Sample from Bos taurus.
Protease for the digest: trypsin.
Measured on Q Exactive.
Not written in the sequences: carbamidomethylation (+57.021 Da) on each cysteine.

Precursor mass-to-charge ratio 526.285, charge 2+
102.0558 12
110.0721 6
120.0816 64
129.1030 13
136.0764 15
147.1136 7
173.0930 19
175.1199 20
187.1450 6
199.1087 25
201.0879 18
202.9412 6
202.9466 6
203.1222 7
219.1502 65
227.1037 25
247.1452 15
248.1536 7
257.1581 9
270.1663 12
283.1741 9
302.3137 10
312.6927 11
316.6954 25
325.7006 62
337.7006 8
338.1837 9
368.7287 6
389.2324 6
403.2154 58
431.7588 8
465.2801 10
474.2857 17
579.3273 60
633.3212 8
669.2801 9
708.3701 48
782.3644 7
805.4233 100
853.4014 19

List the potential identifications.
FVPEGFTVR, secure

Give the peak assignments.
175.12  y1
579.33  y5
708.37  y6
805.42  y7
403.22  y7^2
247.15  b2
219.15  a2
199.11  PE-28 internal
227.10  PE internal
102.06  imm. E
120.08  imm. F

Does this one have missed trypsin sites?
None were missed.